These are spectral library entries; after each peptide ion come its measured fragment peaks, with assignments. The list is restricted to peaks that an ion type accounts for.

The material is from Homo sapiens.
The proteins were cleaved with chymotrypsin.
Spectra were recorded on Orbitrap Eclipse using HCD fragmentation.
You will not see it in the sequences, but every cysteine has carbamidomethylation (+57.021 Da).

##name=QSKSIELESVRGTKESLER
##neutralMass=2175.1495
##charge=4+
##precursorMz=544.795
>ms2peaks
173.1283 / 20 [int(SI-CO)]
175.1187 / 21 [y1]
198.0872 / 9 [b2-H2O]
201.1235 / 8 [int(SI)]
215.1389 / 14 [int(IE-CO)]
243.1342 / 9 [int(IE)]
304.1612 / 15 [y2]
414.1987 / 10 [b4-NH3]
417.2459 / 13 [y3]
431.2297 / 8 [b4]
501.9418 / 8 [y13+++]
504.2791 / 52 [y4]
540.2928 / 42 [parent-H2O++++]
540.5418 / 89 [parent-NH3++++]
540.7916 / 67 [parent-NH3++++ M+1]
587.8300 / 15 [y10++]
622.8388 / 8 [y11-NH3++]
631.3486 / 85 [y11++]
633.3217 / 25 [y5]
655.3430 / 15 [b6-H2O]
656.3323 / 19 [b6-NH3]
686.8640 / 23 [y12-H2O++]
695.8693 / 100 [y12++]
743.9029 / 12 [y13-NH3++]
752.4104 / 79 [y13++]
763.9182 / 8 [b14-NH3++]
807.9269 / 17 [y14-H2O++]
816.9331 / 48 [y14++]
873.4760 / 11 [y15++]
916.9898 / 25 [y16++]
919.4742 / 8 [y8]
//
Confidence: 99%

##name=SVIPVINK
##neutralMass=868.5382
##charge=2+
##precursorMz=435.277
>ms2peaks
129.1021 / 60 [y1-H2O]
147.1128 / 7 [y1]
159.1128 / 100 [a2]
169.0968 / 7 [b2-H2O]
187.1077 / 58 [b2]
243.1437 / 7 [y2-H2O]
244.1297 / 9 [y2-NH3]
261.1562 / 45 [y2]
285.6842 / 24 [y5++]
374.2399 / 45 [y3]
473.3134 / 7 [y4]
553.3350 / 7 [y5-NH3]
570.3610 / 84 [y5]
683.4442 / 19 [y6]
//
Confidence: 99%